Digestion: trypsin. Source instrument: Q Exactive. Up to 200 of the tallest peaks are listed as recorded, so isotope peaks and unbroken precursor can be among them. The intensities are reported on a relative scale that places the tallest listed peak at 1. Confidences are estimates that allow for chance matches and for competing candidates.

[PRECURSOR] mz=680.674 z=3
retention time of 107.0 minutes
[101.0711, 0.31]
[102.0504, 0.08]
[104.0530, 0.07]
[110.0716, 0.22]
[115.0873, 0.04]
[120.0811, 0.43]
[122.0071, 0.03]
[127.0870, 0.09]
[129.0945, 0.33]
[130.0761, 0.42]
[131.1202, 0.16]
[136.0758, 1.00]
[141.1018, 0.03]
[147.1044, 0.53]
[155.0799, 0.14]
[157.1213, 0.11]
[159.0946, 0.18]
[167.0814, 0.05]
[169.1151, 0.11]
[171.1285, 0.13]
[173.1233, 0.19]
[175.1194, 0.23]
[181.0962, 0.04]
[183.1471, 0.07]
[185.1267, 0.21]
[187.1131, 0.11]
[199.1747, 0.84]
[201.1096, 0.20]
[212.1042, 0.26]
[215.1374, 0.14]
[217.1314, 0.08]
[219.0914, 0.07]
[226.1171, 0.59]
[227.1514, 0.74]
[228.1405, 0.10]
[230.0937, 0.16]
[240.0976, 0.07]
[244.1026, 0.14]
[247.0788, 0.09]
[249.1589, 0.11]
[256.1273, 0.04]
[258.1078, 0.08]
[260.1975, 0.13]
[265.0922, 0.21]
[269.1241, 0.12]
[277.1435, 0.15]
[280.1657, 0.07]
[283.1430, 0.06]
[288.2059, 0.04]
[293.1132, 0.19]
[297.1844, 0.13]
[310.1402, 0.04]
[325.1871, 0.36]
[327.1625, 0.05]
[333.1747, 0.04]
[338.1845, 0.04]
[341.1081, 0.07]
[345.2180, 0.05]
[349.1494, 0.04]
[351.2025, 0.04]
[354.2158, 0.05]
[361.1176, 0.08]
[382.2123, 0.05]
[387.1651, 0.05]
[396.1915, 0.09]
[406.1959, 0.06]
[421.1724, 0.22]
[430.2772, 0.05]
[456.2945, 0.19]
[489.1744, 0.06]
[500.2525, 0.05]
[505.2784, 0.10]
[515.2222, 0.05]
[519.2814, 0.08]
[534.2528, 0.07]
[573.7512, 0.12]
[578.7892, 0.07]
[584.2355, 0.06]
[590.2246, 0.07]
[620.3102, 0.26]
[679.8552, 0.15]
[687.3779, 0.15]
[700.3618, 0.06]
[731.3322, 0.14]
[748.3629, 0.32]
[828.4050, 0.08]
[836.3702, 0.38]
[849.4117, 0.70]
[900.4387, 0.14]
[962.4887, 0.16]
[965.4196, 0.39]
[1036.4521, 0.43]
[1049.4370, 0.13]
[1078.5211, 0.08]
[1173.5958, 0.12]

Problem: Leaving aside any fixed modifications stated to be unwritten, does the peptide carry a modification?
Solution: None.

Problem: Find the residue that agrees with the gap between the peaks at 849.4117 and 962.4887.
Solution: Measured gap 113.0770 versus residue mass 113.0841: a match to leucine or isoleucine (L/I).

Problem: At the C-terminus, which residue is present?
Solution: That is lysine (K).

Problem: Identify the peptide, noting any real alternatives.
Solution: ILYEQYGPNLTQDNMIK - 99%

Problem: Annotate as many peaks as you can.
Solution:
136.0758: immonium Y
849.4117: y7
325.1871: int PNL
748.3629: y6
101.0711: immonium Q
620.3102: y5
421.1724: int YEQ
962.4887: y8
731.3322: y6-NH3
260.1975: y2
1173.5958: y10
269.1241: int GPN
505.2784: y4
1078.5211: b9
519.2814: b4
361.1176: int DNM
578.7892: y10-NH3++
534.2528: int LYEQ
104.0530: immonium M
584.2355: int YEQY
406.1959: int LYE
489.1744: int QDNM
349.1494: int QYG

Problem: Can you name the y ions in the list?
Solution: y2, y4, y5, y6, y7, y8 and y10.

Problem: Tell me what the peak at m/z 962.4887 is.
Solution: The peak at m/z 962.4887 comes from y8, that is, the last 8 residues (LTQDNMIK), charge 1+.